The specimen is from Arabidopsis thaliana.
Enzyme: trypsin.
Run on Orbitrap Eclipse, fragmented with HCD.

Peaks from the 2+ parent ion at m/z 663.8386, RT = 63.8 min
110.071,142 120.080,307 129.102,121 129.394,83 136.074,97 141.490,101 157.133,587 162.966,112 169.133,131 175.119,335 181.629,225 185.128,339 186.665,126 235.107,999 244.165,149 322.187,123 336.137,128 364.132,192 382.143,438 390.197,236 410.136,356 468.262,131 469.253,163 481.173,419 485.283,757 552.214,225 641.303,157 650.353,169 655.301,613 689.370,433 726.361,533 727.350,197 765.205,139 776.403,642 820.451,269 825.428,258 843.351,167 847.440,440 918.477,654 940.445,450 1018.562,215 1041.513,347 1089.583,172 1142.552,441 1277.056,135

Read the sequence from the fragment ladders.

Precursor neutral mass is 1325.663 Da (m/z 663.8386, charge state 2+).

y fragments, read from the C-terminus, starting with one water and one proton (19.018):
y1 175.119: +156.101 = R
y2 322.187: +147.068 = F
y3 469.253: +147.066 = F
y5 726.361: +257.108 = a mass that would fit A + W, or E + Q
y6 825.428: +99.067 = V
y7 940.445: +115.017 = D
y8 1041.513: +101.068 = T
y9 1142.552: +101.039 = T
From the last y ion up to MH+: 184.12 = a mass that would fit A + L/I

The steps fix [184.12]TTDV[257.108]FFR, where a mass stands for residues that they leave open.

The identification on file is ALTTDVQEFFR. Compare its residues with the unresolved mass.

- AL: calculated 184.121, observed 184.12
- QE: calculated 257.101, observed 257.108
Total: 1325.662 Da calculated, 1325.663 Da from the precursor.

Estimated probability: 99%
Assignments: 157.133 = a(2), 726.361 = y(5), 940.445 = y(7), 1142.552 = y(9), 1041.513 = y(8), 185.128 = b(2), 175.119 = y(1), 120.080 = immonium F, 825.428 = y(6), 469.253 = y(3), 322.187 = y(2)